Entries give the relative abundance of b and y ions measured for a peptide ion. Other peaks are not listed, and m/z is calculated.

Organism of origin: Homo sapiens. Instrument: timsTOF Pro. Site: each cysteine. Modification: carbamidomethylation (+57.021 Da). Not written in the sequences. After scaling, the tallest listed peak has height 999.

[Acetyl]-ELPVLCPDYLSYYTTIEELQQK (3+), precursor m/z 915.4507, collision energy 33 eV
<pre>
• 444.245: 687 (y7(2+))
• 494.769: 788 (y8(2+))
• 887.483: 149 (y7)
• 889.946: 999 (y14(2+))
• 947.459: 190 (y15(2+))
• 988.531: 605 (y8)
</pre>

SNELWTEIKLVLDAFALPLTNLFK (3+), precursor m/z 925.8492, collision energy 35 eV
<pre>
• 294.181: 349 (y2)
• 331.125: 455 (b3)
• 407.265: 270 (y3)
• 416.750: 838 (y7(2+))
• 444.209: 222 (b4)
• 473.292: 404 (y8(2+))
• 607.824: 291 (b10(2+))
• 622.356: 387 (y5)
• 630.288: 678 (b5)
• 657.359: 287 (b11(2+))
• 731.336: 335 (b6)
• 771.414: 554 (b13(2+))
• 806.933: 616 (b14(2+))
• 832.493: 999 (y7)
• 837.995: 116 (y15(2+))
• 860.378: 352 (b7)
• 880.467: 387 (b15(2+))
• 915.985: 410 (b16(2+))
• 945.577: 79 (y8)
• 958.585: 346 (y17(2+))
• 972.527: 400 (b17(2+))
• 1016.614: 192 (y9)
• 1073.630: 198 (y19(2+))
• 1077.596: 164 (b19(2+))
• 1101.557: 195 (b9)
• 1163.682: 240 (y10)
• 1166.669: 280 (y20(2+))
• 1234.719: 140 (y11)
• 1313.710: 106 (b11)
• 1349.746: 123 (y12)
</pre>

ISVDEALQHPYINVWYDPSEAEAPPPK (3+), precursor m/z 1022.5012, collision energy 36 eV
<pre>
• 341.218: 437 (y3)
• 438.271: 662 (y4)
• 511.761: 768 (y10(2+))
• 544.261: 662 (b5)
• 615.298: 780 (b6)
• 650.806: 693 (y12(2+))
• 683.854: 437 (b12(2+))
• 709.388: 237 (y7)
• 740.875: 699 (b13(2+))
• 790.409: 362 (b14(2+))
• 793.380: 787 (y14(2+))
• 850.402: 350 (y15(2+))
• 856.441: 431 (b8)
• 883.449: 849 (b15(2+))
• 964.981: 580 (b16(2+))
• 1022.494: 999 (b17(2+))
• 1022.515: 200 (y10)
• 1105.531: 856 (y19(2+))
• 1137.542: 62 (y11)
• 1179.058: 431 (b20(2+))
• 1279.098: 506 (b22(2+))
• 1300.606: 368 (y12)
• 1486.685: 418 (y13)
</pre>

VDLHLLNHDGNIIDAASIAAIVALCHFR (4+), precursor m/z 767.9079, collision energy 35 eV
<pre>
• 310.142: 415 (y4(2+))
• 322.187: 434 (y2)
• 402.203: 625 (y6(2+))
• 451.737: 612 (y7(2+))
• 459.246: 369 (y3)
• 465.246: 350 (b4)
• 471.761: 999 (b8(2+))
• 529.275: 504 (b9(2+))
• 543.797: 481 (y9(2+))
• 557.786: 500 (b10(2+))
• 578.330: 360 (b5)
• 579.316: 672 (y10(2+))
• 614.807: 644 (b11(2+))
• 619.277: 327 (y4)
• 635.858: 327 (y11(2+))
• 671.349: 322 (b12(2+))
• 679.374: 588 (y12(2+))
• 691.414: 471 (b6)
• 727.891: 430 (b13(2+))
• 732.361: 355 (y5)
• 750.411: 612 (y14(2+))
• 785.405: 882 (b14(2+))
• 803.398: 537 (y6)
• 805.457: 84 (b7)
• 807.925: 738 (y15(2+))
• 820.923: 355 (b15(2+))
• 856.442: 373 (b16(2+))
• 864.467: 411 (y16(2+))
• 899.958: 401 (b17(2+))
• 902.466: 243 (y7)
• 992.018: 467 (b19(2+))
• 1006.541: 406 (y19(2+))
• 1015.551: 229 (y8)
• 1027.537: 280 (b20(2+))
• 1064.054: 500 (y20(2+))
• 1086.588: 476 (y9)
• 1157.625: 215 (y10)
• 1270.709: 401 (y11)
• 1341.691: 252 (b12)
• 1428.778: 373 (y13)
</pre>

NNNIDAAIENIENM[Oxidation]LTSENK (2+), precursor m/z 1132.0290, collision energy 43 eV
<pre>
• 229.093: 881 (b2)
• 343.136: 907 (b3)
• 390.198: 814 (y3)
• 456.220: 873 (b4)
• 477.230: 680 (y4)
• 571.247: 999 (b5)
• 578.278: 688 (y5)
• 642.284: 504 (b6)
• 713.321: 739 (b7)
• 826.405: 949 (b8)
• 838.398: 319 (y7)
• 952.440: 453 (y8)
• 955.448: 453 (b9)
• 1081.483: 722 (y9)
• 1182.575: 621 (b11)
• 1308.610: 604 (y11)
</pre>

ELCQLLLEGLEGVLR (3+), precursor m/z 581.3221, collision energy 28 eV
<pre>
• 288.203: 617 (y2)
• 343.713: 697 (y6(2+))
• 387.271: 449 (y3)
• 403.165: 436 (b3)
• 444.293: 999 (y4)
• 493.287: 309 (y9(2+))
• 531.223: 429 (b4)
• 573.336: 758 (y5)
• 644.307: 738 (b5)
• 686.420: 221 (y6)
• 743.441: 952 (y7)
• 757.391: 322 (b6)
• 870.475: 201 (b7)
• 872.484: 952 (y8)
• 985.568: 369 (y9)
• 999.518: 74 (b8)
• 1056.539: 402 (b9)
• 1211.736: 342 (y11)
</pre>

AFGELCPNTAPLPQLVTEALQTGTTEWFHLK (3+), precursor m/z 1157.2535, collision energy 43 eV
<pre>
• 518.261: 999 (b5)
• 678.292: 879 (b6)
• 730.404: 630 (y5)
• 990.435: 521 (b9)
</pre>

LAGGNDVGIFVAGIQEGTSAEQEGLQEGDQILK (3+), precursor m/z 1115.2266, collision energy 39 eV
<pre>
• 501.340: 999 (y4)
• 627.310: 873 (b7)
• 673.388: 395 (y6)
• 797.415: 453 (b9)
• 802.430: 277 (y7)
• 930.489: 411 (y8)
• 966.463: 227 (y18(2+))
• 1030.493: 579 (y19(2+))
• 1043.552: 857 (b11)
• 1043.573: 713 (y9)
• 1100.595: 554 (y10)
• 1115.545: 638 (y21(2+))
• 1274.132: 924 (y24(2+))
</pre>